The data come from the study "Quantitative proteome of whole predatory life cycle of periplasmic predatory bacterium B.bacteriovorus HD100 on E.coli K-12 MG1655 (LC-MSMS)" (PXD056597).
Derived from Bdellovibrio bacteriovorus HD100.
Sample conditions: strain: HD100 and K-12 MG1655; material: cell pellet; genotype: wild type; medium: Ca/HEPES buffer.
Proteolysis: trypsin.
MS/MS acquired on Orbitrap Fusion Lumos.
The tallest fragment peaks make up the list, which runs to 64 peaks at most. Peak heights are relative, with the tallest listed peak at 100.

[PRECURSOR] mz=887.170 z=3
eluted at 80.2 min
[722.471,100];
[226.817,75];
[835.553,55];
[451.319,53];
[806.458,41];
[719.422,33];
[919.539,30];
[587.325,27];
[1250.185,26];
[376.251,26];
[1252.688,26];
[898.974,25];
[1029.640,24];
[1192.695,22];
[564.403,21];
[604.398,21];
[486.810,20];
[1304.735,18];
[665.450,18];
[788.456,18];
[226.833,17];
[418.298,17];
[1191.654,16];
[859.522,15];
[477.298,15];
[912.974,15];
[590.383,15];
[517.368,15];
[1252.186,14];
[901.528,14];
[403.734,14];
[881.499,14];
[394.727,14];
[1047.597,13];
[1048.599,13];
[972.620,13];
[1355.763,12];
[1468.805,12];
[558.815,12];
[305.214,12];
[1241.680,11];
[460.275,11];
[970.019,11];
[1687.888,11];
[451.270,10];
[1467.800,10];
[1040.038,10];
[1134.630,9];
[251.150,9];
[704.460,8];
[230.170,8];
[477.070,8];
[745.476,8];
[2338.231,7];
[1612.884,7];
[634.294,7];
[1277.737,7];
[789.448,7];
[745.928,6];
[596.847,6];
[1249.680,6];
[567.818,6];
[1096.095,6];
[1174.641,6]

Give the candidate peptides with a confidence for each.
#1 [TMTpro]-ATIESIQSGLYYGHLGTIK[TMTpro]	confident

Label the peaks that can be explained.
{"internal HL": 251.150, "whole tag": 305.214, "b1": 376.251, "y1": 451.319, "b2": 477.298, "y6++": 486.810, "y2": 564.403, "b3": 590.383, "y8++": 596.847, "y3": 665.450, "y4-H2O": 704.460, "b4": 719.422, "y4": 722.471, "b5": 806.458, "y5": 835.553, "parent-NH3+++": 881.499, "b6-H2O": 901.528, "b14++": 912.974, "b6": 919.539, "y6": 972.620, "y7": 1029.640, "b17-NH3++": 1040.038, "b7": 1047.597, "b7 isotope": 1048.599, "b18-H2O++": 1096.095, "b8": 1134.630, "b9": 1191.654, "y8": 1192.695, "b10": 1304.735, "y9": 1355.763, "b11": 1467.800, "b11 isotope": 1468.805, "b13": 1687.888}

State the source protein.
Type III pantothenate kinase (coaX, Q6MHI0), residues 184 to 202.

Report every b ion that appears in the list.
b1, b2, b3, b4, b5, b6, b7, b8, b9, b10, b11, b13 and b14.